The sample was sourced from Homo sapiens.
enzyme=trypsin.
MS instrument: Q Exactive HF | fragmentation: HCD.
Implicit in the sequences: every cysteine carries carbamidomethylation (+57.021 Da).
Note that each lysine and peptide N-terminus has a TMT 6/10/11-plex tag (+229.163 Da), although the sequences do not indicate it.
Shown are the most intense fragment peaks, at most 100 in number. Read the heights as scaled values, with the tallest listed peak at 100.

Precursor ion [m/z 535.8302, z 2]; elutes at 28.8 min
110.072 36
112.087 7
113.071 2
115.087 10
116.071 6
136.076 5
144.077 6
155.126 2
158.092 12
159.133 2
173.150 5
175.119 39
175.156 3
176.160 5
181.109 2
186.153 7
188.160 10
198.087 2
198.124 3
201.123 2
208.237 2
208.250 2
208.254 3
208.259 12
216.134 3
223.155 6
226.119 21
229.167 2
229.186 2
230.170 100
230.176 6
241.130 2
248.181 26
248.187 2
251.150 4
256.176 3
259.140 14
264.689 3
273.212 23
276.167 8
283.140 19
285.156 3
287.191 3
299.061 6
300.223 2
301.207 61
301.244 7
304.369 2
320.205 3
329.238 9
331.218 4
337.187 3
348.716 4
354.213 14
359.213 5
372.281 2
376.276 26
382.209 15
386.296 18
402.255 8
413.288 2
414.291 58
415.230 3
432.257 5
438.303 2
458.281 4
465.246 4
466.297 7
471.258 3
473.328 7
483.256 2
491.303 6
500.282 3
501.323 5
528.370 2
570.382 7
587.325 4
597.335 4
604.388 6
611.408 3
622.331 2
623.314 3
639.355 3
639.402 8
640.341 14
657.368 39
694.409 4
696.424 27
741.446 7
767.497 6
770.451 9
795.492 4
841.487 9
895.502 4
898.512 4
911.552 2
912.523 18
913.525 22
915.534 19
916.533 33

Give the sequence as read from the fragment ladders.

Since the precursor at m/z 535.8302 has charge 2+, its neutral mass is 1069.646 Da.

Take water plus a proton (19.018) as the start and read the y series from the C-terminus:
y1 175.119: +156.101 = R
y2 276.167: +101.048 = T
y? 432.257: +156.090 = possibly R, or G + V
y? 657.368: +225.111 = possibly P + Q
y? 770.451: +113.083 = L/I
Taking the last y ion from MH+ leaves 300.20 = A with the terminal +229.16

b series, read from the N-terminus, starting from a proton (1.007):
b1 301.207: +300.200 = A with the terminal +229.16
b2 414.291: +113.084 = L/I
b4 639.402: +225.111 = possibly P + Q
b5 696.424: +57.022 = G
b6 795.492: +99.068 = V
The whole peptide (MH+ - H2O) lies 257.15 above the last b ion, matching possibly R + T

Together the steps give AL[gap 225.111]GVTR, with each open stretch written as its mass. L = Leu or Ile.

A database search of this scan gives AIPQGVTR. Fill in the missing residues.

The gap of 225.111 is PQ, calculated 225.111.
The peptide's calculated mass is 1069.645 Da.

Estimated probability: 99%
Matched peaks: 112.09 (R-NH3 immonium), 158.09 (y(1)-NH3+), 175.12 (y(1)+), 230.17 (whole tag), 259.14 (y(2)-NH3+), 273.21 (a(1)+), 276.17 (y(2)+), 283.14 (internal PQG), 285.16 (internal QGV), 301.21 (b(1)+), 382.21 (internal PQGV), 386.30 (a(2)+), 414.29 (b(2)+), 415.23 (y(4)-NH3+), 432.26 (y(4)+), 483.26 (internal PQGVT), 611.41 (a(4)+), 639.36 (y(6)-H2O+), 639.40 (b(4)+), 640.34 (y(6)-NH3+), 657.37 (y(6)+), 696.42 (b(5)+), 767.50 (a(6)+), 770.45 (y(7)+), 795.49 (b(6)+)